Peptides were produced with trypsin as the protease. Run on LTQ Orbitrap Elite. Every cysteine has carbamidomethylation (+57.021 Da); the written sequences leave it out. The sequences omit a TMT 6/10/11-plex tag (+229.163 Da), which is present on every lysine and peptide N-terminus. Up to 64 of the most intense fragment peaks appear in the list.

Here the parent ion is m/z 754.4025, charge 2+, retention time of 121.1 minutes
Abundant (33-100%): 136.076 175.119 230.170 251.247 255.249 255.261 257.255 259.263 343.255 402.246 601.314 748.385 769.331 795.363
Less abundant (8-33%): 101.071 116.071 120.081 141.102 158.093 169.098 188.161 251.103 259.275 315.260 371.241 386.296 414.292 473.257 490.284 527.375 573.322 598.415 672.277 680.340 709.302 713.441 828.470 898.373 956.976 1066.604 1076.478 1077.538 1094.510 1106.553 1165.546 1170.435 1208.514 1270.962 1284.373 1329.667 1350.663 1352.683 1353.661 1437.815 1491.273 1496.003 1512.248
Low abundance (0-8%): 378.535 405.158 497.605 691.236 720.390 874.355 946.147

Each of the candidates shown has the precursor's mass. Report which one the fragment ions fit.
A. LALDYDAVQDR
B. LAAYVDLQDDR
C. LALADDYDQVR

The answer is C. Matching the b and y ions to the spectrum gives 6 for A, 5 for B and 13 for C.

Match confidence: 99%
Ions assigned: 101.071 [imm Q], 136.076 [imm Y], 158.093 [y(1)-NH3+], 175.119 [y(1)+], 230.170 [intact tag], 315.260 [a(1)+], 343.255 [b(1)+], 386.296 [a(2)+], 402.246 [y(3)+], 414.292 [b(2)+], 527.375 [b(3)+], 598.415 [b(4)+], 680.340 [y(5)+], 713.441 [b(5)+], 795.363 [y(6)+], 828.470 [b(6)+], 1094.510 [y(9)+], 1106.553 [b(8)+], 1165.546 [y(10)+]